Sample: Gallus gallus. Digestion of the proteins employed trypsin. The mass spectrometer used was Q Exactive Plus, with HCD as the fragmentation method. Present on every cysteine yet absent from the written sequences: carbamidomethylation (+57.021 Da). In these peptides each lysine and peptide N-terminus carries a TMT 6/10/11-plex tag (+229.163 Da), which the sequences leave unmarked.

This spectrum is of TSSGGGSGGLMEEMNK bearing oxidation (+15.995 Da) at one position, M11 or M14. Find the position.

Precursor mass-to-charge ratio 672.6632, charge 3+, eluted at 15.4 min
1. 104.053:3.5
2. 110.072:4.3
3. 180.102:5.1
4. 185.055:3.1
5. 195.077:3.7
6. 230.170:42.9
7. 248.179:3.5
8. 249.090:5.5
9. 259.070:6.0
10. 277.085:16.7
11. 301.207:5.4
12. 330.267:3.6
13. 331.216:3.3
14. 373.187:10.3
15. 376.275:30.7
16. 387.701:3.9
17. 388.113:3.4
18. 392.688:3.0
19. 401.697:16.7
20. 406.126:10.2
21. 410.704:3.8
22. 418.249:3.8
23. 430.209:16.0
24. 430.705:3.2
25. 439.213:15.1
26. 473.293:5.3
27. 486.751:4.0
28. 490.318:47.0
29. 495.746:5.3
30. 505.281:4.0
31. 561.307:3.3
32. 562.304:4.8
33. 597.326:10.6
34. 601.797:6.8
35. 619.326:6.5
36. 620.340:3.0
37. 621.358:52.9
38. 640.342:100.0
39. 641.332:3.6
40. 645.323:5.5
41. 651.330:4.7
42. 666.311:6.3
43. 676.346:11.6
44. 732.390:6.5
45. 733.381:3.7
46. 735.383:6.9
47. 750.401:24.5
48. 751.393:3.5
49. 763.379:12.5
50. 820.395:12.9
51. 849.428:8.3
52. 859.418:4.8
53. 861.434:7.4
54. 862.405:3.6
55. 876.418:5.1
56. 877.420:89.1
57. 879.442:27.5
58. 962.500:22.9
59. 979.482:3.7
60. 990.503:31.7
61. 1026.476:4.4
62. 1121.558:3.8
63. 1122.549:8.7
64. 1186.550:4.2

The site that agrees with y3 at 621.358, y4 at 750.401 and y5 at 879.442 is M11 and not M14. M11 is the site: TSSGGGSGGLM[+15.9949]EEMNK.

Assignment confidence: high
Peak identities: 376.275 [y1], 490.318 [y2], 621.358 [y3], 750.401 [y4], 879.442 [y5], 1026.476 [y6], 331.216 [b1], 418.249 [b2], 505.281 [b3], 562.304 [b4], 619.326 [b5], 676.346 [b6], 763.379 [b7], 820.395 [b8], 877.420 [b9], 990.503 [b10], 473.293 [y2-NH3], 732.390 [y4-H2O], 733.381 [y4-NH3], 861.434 [y5-H2O], 1121.558 [y7-H2O], 735.383 [a7], 849.428 [a9], 651.330 [prec-CH4SO^3+], 249.090 [int(M[+15.9949]E-CO)], 277.085 [int(M[+15.9949]E)], 406.126 [int(M[+15.9949]EE)], 104.053 [Imm-M], 230.170 [cleaved tag]